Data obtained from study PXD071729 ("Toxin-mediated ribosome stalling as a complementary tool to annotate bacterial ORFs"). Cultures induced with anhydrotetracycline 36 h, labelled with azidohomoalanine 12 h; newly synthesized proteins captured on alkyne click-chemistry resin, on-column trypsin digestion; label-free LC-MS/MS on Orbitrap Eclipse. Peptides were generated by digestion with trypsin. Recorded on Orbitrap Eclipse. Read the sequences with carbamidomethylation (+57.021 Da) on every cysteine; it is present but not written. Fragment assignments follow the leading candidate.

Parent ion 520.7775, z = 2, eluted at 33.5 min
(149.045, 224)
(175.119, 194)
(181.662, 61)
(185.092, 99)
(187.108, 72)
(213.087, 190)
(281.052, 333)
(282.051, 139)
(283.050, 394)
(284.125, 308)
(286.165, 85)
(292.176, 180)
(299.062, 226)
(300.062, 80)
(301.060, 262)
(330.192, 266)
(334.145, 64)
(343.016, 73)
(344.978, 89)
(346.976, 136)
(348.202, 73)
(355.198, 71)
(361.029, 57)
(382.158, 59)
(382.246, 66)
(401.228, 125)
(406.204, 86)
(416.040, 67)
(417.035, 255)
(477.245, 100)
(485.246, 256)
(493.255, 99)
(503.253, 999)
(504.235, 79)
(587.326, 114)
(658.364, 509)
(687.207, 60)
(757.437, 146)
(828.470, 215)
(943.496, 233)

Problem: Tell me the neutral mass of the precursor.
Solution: The m/z less the proton mass (1.00728), all multiplied by 2, is 1039.540 Da.

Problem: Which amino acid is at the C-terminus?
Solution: Arginine [R].

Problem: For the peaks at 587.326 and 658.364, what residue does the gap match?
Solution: They sit 71.038 apart, and that matches alanine (A) (residue mass 71.037).

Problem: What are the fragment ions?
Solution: 175.12 [y1] | 185.09 [a2] | 213.09 [b2] | 284.13 [b3] | 587.33 [y5] | 658.36 [y6] | 757.44 [y7] | 828.47 [y8] | 943.50 [y9]

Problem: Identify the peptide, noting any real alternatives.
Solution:
  PDAVANVQAR [0.99]

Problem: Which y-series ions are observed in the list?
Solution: y1, y5, y6, y7, y8 and y9.

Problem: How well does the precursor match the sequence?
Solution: Against the calculated m/z of 520.7778, the error is -0.6 ppm.